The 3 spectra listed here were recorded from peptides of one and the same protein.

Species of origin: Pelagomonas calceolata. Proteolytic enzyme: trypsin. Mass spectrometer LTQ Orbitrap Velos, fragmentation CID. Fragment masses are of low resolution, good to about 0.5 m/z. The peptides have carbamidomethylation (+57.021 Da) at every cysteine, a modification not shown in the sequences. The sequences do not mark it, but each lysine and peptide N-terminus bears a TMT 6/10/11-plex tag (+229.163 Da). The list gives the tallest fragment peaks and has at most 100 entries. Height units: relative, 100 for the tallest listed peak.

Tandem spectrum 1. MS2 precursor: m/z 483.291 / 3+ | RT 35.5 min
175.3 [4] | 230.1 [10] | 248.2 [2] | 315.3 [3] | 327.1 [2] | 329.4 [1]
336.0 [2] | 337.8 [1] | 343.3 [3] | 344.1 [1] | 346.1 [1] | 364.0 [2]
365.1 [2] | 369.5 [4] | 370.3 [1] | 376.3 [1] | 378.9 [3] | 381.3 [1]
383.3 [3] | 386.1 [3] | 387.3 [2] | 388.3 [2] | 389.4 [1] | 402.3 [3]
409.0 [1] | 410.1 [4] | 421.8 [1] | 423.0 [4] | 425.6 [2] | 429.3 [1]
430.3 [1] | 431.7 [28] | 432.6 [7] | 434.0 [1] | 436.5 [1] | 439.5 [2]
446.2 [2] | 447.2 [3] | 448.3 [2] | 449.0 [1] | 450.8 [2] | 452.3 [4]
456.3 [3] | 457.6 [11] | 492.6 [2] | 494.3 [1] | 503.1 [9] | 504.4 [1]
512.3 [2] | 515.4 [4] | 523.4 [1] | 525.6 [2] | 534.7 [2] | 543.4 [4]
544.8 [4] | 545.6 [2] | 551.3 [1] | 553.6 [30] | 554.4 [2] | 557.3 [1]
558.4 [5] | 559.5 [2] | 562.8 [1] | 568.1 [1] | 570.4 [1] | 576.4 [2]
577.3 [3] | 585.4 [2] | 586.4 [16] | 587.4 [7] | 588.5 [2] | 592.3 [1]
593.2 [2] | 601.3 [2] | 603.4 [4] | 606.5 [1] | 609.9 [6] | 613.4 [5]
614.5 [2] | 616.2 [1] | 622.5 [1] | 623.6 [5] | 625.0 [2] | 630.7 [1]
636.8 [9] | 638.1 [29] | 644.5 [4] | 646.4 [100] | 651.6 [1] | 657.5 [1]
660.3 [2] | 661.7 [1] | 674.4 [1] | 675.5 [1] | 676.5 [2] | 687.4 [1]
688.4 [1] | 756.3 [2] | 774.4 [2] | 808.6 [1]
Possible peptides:
1. INETSAAKR, 99%
Annotated peaks: 175.3 [y1], 603.4 [y3], 431.7 [y6^2], 553.6 [y8^2], 343.3 [b1], 457.6 [b2], 586.4 [b3], 315.3 [a1], 558.4 [a3], 587.4 [b3+i]

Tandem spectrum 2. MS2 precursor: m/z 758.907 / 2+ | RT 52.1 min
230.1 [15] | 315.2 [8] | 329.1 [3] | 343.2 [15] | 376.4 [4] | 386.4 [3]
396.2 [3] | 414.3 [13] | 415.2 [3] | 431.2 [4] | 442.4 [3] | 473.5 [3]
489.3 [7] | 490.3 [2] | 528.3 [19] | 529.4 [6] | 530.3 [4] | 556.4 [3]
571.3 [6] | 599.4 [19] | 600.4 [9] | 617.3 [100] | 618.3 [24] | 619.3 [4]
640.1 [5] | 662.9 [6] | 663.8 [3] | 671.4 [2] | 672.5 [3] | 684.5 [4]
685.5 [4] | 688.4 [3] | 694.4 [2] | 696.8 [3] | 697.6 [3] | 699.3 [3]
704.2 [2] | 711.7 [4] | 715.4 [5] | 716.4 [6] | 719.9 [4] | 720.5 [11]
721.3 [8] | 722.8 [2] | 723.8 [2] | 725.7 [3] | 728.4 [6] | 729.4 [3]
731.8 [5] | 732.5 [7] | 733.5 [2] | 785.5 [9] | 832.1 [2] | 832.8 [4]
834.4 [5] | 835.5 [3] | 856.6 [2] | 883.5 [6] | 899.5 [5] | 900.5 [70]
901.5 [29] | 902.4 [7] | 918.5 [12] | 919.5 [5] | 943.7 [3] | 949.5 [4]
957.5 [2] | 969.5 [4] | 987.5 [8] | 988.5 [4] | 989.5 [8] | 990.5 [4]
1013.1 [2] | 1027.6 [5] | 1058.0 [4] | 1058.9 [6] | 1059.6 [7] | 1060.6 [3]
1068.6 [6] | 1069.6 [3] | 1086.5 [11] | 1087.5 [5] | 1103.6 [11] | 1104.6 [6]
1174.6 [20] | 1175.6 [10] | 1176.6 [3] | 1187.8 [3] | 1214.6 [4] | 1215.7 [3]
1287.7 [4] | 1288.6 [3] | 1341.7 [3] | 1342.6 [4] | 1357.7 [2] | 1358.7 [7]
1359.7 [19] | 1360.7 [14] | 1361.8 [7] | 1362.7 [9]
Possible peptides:
1. LANAWDSVQQR, 99%
Annotated peaks: 431.2 [y3], 530.3 [y4], 617.3 [y5], 732.5 [y6], 918.5 [y7], 989.5 [y8], 1103.6 [y9], 1174.6 [y10], 343.2 [b1], 528.3 [b3], 599.4 [b4], 785.5 [b5], 900.5 [b6], 987.5 [b7], 1214.6 [b9], 1342.6 [b10], 715.4 [y6-NH3], 883.5 [b6-NH3], 969.5 [b7-H2O], 1068.6 [b8-H2O], 315.2 [a1], 386.4 [a2], 571.3 [a4], 414.3 [b2 or y3-NH3], 1086.5 [b8 or y9-NH3], 529.4 [b3+i], 618.3 [y5+i], 733.5 [y6+i], 901.5 [b6+i], 919.5 [y7+i], 988.5 [b7+i], 990.5 [y8+i], 1104.6 [y9+i], 1175.6 [y10+i], 1215.7 [b9+i]

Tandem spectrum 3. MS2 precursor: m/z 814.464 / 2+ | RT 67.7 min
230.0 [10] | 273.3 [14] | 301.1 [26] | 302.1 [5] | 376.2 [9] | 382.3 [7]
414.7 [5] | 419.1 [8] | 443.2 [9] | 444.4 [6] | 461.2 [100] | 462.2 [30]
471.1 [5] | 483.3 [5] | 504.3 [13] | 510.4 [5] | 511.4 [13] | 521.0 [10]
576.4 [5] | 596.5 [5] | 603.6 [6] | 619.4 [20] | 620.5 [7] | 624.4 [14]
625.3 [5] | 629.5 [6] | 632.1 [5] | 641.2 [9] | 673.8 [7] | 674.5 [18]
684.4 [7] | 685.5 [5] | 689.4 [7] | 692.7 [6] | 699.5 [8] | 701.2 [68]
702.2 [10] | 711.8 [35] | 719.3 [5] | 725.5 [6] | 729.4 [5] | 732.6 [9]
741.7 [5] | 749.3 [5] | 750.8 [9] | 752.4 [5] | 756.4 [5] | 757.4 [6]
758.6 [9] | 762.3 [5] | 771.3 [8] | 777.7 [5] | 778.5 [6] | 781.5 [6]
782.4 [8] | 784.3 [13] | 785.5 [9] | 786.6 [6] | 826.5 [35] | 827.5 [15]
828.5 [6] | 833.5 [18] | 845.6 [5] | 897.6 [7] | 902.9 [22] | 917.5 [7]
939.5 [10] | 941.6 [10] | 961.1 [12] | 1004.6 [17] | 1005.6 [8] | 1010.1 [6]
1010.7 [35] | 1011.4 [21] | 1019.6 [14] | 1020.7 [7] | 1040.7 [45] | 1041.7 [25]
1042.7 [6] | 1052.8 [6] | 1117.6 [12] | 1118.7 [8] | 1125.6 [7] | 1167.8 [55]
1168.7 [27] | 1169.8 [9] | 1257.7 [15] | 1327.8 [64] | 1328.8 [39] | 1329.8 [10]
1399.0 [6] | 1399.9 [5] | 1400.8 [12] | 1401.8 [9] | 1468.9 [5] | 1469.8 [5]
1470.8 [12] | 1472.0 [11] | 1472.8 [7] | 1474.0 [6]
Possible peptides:
1. APIISDILDGTQR, 99%
Annotated peaks: 461.2 [y4], 576.4 [y5], 689.4 [y6], 917.5 [y8], 1004.6 [y9], 1117.6 [y10], 1327.8 [y12], 301.1 [b1], 511.4 [b3], 624.4 [b4], 826.5 [b6], 939.5 [b7], 1052.8 [b8], 1167.8 [b9], 443.2 [y4-H2O], 273.3 [a1], 483.3 [a3], 596.5 [a4], 462.2 [y4+i], 625.3 [b4+i], 827.5 [b6+i], 1005.6 [y9+i], 1118.7 [y10+i], 1168.7 [b9+i], 1328.8 [y12+i]

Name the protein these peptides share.
Tim44-like domain-containing protein (PCAL00307_LOCUS17523, A0A7S4EBQ1).

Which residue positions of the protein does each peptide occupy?
LANAWDSVQQR (97-107), APIISDILDGTQR (185-197), INETSAAKR (202-210).

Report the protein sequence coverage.
33 out of 404 residues (8%).